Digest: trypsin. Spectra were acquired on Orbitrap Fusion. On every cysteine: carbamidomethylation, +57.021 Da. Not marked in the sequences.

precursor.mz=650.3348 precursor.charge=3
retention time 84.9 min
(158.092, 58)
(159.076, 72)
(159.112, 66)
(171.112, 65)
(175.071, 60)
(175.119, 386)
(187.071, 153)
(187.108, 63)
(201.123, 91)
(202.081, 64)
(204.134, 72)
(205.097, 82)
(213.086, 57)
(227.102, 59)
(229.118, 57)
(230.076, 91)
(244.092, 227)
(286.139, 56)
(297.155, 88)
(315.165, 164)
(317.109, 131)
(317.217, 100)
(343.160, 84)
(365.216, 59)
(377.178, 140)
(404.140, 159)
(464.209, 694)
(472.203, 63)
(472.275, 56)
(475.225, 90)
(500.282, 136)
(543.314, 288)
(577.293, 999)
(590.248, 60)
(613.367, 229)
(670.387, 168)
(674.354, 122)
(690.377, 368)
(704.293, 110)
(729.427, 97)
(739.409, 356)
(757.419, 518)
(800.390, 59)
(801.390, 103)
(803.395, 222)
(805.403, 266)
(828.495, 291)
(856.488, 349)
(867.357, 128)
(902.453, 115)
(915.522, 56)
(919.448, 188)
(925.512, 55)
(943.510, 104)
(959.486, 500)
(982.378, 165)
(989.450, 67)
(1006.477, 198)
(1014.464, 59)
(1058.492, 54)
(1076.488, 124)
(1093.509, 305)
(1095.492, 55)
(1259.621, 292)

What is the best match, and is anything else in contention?
1) TREILGSVSSNDILSSDR, probability 99%

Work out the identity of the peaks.
ion	m/z
y1+	175.119
y3+	377.178
y4+	464.209
y5+	577.293
y6+	690.377
y7+	805.403
y8+	919.448
y9+	1006.477
y10+	1093.509
b4+	500.282
b5+	613.367
b6+	670.387
b7+	757.419
b8+	856.488
b12+	1259.621
y1-NH3+	158.092
y9-NH3+	989.450
y10-NH3+	1076.488
b7-H2O+	739.409
b9-H2O+	925.512
a7+	729.427
a8+	828.495
internal SV-CO	159.112
internal LG	171.112
internal SS	175.071
internal SV	187.108
internal LS	201.123
internal SN	202.081
internal DI	229.118
internal ND	230.076
internal SND	317.109
internal NDI	343.160
internal SSND	404.140

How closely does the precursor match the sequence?
Calc. m/z 650.3360, error -1.8 ppm.

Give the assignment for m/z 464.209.
The annotation at m/z 464.209 is y4+, which stands for the last 4 residues (SSDR), charge 1+.